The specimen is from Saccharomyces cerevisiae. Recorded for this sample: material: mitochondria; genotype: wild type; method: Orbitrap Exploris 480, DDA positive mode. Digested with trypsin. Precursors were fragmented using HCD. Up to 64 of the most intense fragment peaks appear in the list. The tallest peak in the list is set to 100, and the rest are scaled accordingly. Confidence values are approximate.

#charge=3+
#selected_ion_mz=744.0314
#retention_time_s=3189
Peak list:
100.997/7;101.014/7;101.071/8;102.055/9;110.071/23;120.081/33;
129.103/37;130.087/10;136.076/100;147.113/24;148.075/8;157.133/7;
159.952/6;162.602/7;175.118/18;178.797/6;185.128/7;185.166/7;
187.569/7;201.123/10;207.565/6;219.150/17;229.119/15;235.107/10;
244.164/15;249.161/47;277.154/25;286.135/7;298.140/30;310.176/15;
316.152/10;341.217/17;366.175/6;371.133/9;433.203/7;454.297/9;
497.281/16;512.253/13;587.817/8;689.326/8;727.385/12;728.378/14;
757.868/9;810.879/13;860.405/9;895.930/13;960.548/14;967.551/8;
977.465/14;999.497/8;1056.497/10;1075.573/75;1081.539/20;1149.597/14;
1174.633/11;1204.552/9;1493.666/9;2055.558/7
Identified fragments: 147.113 = y1+; 310.176 = y2+; 512.253 = y4+; 810.879 = y13++; 860.405 = y14++; 895.930 = y15++; 977.465 = y16++; 277.154 = b2+; 689.326 = b11++; 129.103 = y1-H2O+; 130.087 = y1-NH3+; 249.161 = a2+; 102.055 = Imm-E; 110.071 = Imm-H; 136.076 = Imm-Y
Proposed sequence: LYYAVKDHEEELIDAMYK
Confidence in the match: fairly confident, 90%
Mods: none
Error: +2.7 ppm
Matched intensity: 40%
Bond coverage: 8 of 17
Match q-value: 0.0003
Protein: Fatty aldehyde dehydrogenase HFD1 (HFD1, Q04458)
Taxon: Saccharomyces cerevisiae
Observed mass: 2229.072 Da
Order not fixed by the main ion series: L1-Y2, K6-E11, L12-D14, A15-M16